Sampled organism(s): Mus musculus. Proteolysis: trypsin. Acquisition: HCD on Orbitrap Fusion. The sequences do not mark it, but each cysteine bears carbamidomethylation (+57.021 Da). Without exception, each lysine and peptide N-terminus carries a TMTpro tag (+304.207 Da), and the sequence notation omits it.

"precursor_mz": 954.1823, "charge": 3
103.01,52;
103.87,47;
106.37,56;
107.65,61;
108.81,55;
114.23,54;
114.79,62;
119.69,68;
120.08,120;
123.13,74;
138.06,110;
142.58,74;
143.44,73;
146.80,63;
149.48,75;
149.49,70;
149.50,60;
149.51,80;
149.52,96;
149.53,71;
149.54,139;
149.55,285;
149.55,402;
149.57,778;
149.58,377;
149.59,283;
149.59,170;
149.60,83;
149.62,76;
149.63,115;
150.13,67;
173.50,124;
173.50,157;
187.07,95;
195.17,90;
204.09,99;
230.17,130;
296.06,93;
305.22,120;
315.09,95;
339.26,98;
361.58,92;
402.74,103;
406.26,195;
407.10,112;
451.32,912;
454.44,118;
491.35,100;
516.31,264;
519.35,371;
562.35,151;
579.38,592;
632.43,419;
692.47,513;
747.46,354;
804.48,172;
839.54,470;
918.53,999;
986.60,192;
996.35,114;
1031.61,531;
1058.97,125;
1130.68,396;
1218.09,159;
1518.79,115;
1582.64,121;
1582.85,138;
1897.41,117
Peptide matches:
1. TIIDGNLVSGEDAGNNFFLQK [99%]
Mods: only the fixed ones
Elemental formula: C115[13C]14H204N28[15N]4O40
Calculated mass: 2859.5264 Da
Precursor mass error: -0.5 ppm
Matched intensity: 51%
Cleavages seen: 13 of 20
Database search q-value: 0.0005
Measured neutral mass: 2859.525 Da
Specificity: one end was not made by the enzyme
Residues whose order the peaks leave open: S9-N16
Fragment ions: [(451.32, "y1"), (579.38, "y2"), (692.47, "y3"), (839.54, "y4"), (986.60, "y5"), (406.26, "b1"), (519.35, "b2"), (632.43, "b3"), (747.46, "b4"), (804.48, "b5"), (918.53, "b6"), (1031.61, "b7"), (1130.68, "b8"), (562.35, "y2-NH3"), (491.35, "a2"), (187.07, "GE internal"), (120.08, "imm F"), (305.22, "whole tag")]